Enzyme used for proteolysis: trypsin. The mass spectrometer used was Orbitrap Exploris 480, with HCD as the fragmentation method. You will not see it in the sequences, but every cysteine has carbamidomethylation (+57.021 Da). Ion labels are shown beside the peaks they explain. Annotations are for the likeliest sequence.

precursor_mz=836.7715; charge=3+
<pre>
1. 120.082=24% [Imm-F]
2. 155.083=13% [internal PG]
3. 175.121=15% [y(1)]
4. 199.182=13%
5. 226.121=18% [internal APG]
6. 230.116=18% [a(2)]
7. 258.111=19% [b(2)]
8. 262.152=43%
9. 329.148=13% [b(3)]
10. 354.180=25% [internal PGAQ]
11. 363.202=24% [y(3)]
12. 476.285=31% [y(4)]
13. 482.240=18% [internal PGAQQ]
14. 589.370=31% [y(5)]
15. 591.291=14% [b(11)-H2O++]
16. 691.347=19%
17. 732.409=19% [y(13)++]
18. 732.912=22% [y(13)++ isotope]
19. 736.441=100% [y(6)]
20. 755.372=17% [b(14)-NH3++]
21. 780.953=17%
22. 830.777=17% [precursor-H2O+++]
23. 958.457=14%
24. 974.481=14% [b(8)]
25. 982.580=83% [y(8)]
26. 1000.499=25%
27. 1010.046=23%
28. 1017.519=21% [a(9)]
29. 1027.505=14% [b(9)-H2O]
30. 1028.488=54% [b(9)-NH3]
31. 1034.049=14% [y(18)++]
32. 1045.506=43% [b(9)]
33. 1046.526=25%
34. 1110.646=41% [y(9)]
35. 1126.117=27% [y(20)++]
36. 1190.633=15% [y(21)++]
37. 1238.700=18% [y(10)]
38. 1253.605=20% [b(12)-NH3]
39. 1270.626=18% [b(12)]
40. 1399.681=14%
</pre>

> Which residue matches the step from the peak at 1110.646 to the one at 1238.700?
Delta = 128.054; match: glutamine (Q) (residue mass 128.059).

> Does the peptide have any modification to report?
No, nothing to report.

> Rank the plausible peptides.
  QEAIDRFNAPGAQQFVFLLSTR (prob. 0.99)

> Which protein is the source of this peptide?
Chromodomain-helicase-DNA-binding protein Mi-2 homolog isoform X1 (LOC113504594, A0A7E5WPT3), residues 1111 to 1132.

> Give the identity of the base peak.
m/z 736.441 is y(6): the last 6 residues (FLLSTR), charge 1+.

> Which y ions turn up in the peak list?
y1, y3, y4, y5, y6, y8, y9, y10, y13, y18, y20 and y21.